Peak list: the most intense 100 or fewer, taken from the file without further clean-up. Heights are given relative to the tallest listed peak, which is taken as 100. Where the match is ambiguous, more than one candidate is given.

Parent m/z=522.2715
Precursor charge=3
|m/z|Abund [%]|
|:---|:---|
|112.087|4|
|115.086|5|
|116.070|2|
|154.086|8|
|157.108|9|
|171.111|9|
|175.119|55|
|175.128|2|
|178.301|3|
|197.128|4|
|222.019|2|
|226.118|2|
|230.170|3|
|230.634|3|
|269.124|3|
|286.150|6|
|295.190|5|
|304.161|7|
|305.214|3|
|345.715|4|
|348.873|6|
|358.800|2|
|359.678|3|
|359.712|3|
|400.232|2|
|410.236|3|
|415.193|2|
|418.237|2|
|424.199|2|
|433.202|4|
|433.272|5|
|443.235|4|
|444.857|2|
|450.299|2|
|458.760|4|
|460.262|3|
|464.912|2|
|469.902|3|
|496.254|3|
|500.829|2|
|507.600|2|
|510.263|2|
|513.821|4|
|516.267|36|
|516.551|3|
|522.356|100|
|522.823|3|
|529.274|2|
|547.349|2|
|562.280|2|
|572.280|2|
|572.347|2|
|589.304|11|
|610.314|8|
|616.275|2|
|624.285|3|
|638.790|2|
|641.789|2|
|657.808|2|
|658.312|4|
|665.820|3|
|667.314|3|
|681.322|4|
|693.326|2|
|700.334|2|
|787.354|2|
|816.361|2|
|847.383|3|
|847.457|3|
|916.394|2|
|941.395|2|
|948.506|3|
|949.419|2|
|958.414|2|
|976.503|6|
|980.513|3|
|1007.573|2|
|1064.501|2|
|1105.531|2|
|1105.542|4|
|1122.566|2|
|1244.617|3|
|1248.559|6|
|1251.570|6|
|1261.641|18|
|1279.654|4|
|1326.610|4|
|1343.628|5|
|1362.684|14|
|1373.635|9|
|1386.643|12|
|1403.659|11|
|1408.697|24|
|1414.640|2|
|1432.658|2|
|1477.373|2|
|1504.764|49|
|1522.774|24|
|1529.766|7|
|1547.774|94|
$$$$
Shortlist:
1. (+304.21)-QREEEERER | 99%
PTMs: a TMTpro tag on the N-terminus
Monoisotopic mass: 1563.7926 Da
Precursor error: +0.1 ppm
Share of listed intensity explained: 28%
Cleavages seen: 8 of 8
From protein: Golgi resident protein GCP60 (Acbd3, Q8BMP6)
Location: 195-203
Species: Mus musculus
Observed mass: 1563.793 Da
Interpreted peaks: 112.087 immonium R-NH3, 157.108 y1-H2O, 175.119 y1, 230.634 y3^2, 286.150 y2-H2O, 295.190 b2^2, 304.161 y2, 305.214 whole tag, 359.678 y5^2, 359.712 b3^2, 415.193 y6-H2O^2, 424.199 y6^2, 433.272 b1, 443.235 y3-NH3, 460.262 y3, 516.267 prec-H2O^3, 572.280 y4-NH3, 572.347 b2-NH3, 589.304 y4, 700.334 y5-H2O, 847.383 y6, 847.457 b4, 948.506 a5, 958.414 y7-H2O, 976.503 b5, 1105.542 b6, 1244.617 b7-NH3, 1261.641 b7

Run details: Taxonomy: Mus musculus. The sample: strain: C57BL/6J; genotype: wild type; mixed in run: ages 6, 15, 24 and 30 months. Proteins were digested with trypsin. Instrument | Orbitrap Fusion Lumos.